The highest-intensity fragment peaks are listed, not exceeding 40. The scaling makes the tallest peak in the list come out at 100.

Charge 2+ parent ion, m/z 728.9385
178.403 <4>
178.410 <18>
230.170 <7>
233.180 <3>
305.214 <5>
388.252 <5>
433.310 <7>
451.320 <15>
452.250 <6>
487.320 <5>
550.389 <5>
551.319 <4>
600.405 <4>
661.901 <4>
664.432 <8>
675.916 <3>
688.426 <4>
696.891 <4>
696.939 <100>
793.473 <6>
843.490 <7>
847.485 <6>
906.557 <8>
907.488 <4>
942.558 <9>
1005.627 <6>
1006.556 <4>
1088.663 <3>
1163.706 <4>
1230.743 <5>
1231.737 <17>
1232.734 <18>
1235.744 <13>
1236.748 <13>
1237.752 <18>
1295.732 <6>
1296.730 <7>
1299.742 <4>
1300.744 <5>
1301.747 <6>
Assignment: [TMTpro]-M[Oxidation]VLENVK[TMTpro] (99%)
Mods: a TMTpro tag on the N-terminus, oxidation on M1 and a TMTpro tag on K7 | Formula: C52[13C]14H115N11[15N]4O18S | Precursor error: +0.6 ppm | Cleavages seen: 6 of 6 | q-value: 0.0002 | Protein: Small nuclear ribonucleoprotein Sm D2 (SNRPD2, P62316) | Species: Homo sapiens | Peptide ends: one end was not made by the enzyme | Stretches of unproven order: none
Assignments:
178.403 <4> "?"
178.410 <18> "?"
230.170 <7> "?"
233.180 <3> "?"
305.214 <5> "whole tag"
388.252 <5> "?"
433.310 <7> "y1-H2O+"
451.320 <15> "y1+"
452.250 <6> "b1+"
487.320 <5> "b2-CH4SO+"
550.389 <5> "y2+"
551.319 <4> "b2+"
600.405 <4> "b3-CH4SO+"
661.901 <4> "?"
664.432 <8> "y3+"
675.916 <3> "?"
688.426 <4> "?"
696.891 <4> "?"
696.939 <100> "precursor-CH4SO++"
793.473 <6> "y4+"
843.490 <7> "b5-CH4SO+"
847.485 <6> "?"
906.557 <8> "y5+"
907.488 <4> "b5+"
942.558 <9> "b6-CH4SO+"
1005.627 <6> "y6+"
1006.556 <4> "b6+"
1088.663 <3> "?"
1163.706 <4> "?"
1230.743 <5> "?"
1231.737 <17> "?"
1232.734 <18> "?"
1235.744 <13> "?"
1236.748 <13> "?"
1237.752 <18> "?"
1295.732 <6> "?"
1296.730 <7> "?"
1299.742 <4> "?"
1300.744 <5> "?"
1301.747 <6> "?"

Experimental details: Sample source (organism): Homo sapiens. Conditions of this sample: strain: HCT116; material: cell lysate; extract: soluble fraction after 48-58 °C heat gradient; multiplexed treatments: water control, O-acetyl-ADP-ribose, ADP-ribose, nicotinamide, NAD, AMP (1 mM each). The proteins underwent trypsin digestion. The instrument in this experiment was Orbitrap Fusion Lumos; ions were fragmented by HCD.